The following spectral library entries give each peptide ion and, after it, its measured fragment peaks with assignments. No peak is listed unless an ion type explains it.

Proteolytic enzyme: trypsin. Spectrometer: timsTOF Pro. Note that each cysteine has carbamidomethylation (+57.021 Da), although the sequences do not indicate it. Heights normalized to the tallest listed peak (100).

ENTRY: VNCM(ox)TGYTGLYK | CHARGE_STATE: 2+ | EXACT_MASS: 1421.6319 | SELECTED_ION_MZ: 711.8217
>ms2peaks
(310.175; 14) [y2]
(346.152; 10) [a3]
(374.150; 15) [b3]
(451.732; 14) [y8++]
(480.281; 33) [y4]
(493.248; 10) [y9-CH4SO++]
(525.252; 7) [y9++]
(581.333; 27) [y5]
(596.758; 30) [y10-NH3++]
(605.203; 15) [b5-NH3]
(605.264; 85) [y10++]
(662.291; 13) [y11++]
(744.389; 37) [y6]
(801.408; 64) [y7]
(884.449; 30) [y8-H2O]
(902.459; 100) [y8]
(1049.502; 13) [y9]
(1145.521; 10) [y10-CH4SO]
(1146.528; 13) [y10-CH4SO M+1]
(1209.517; 22) [y10]
(1323.559; 10) [y11]
Assignment confidence: 99%

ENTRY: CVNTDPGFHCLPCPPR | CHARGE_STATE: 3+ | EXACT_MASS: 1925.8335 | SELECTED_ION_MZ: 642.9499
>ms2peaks
(260.105; 6) [b2]
(342.154; 6) [GFH internal]
(369.222; 5) [y3]
(411.181; 5) [HCL internal]
(428.176; 7) [NTDP internal]
(518.740; 8) [y8++]
(529.258; 7) [y4]
(573.192; 14) [b5-NH3]
(592.281; 4) [y9++]
(609.271; 5) [y5-NH3]
(626.309; 34) [y5]
(637.265; 5) [p-NH3+++]
(726.821; 16) [y12++]
(739.388; 21) [y6]
(825.849; 4) [y14-NH3++]
(899.421; 15) [y7]
(1028.421; 2) [b9]
(1036.480; 4) [y8]
(1337.615; 100) [y11]
(1667.748; 47) [y14]
Assignment confidence: 99%

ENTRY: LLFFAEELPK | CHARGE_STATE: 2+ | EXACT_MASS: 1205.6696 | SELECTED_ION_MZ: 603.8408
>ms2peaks
(227.176; 5) [b2]
(244.165; 12) [y2]
(330.127; 17) [AEE internal]
(348.152; 22) [FAE internal]
(372.178; 12) [EEL internal]
(443.216; 12) [AEEL internal]
(468.282; 9) [y4-H2O]
(477.197; 31) [FAEE internal]
(479.266; 5) [LFFA internal]
(486.290; 16) [y4]
(495.222; 34) [FFAE internal]
(615.334; 23) [y5]
(686.371; 75) [y6]
(833.438; 85) [y7]
(980.505; 100) [y8]
Assignment confidence: 99%

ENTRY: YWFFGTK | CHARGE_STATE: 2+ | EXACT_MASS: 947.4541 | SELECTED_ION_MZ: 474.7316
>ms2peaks
(248.156; 9) [y2]
(305.182; 27) [y3]
(322.156; 57) [a2]
(434.241; 12) [y4-H2O]
(452.244; 78) [y4]
(481.220; 11) [WFF internal]
(599.315; 100) [y5]
(767.379; 12) [y6-H2O]
(785.390; 58) [y6]
Assignment confidence: 98%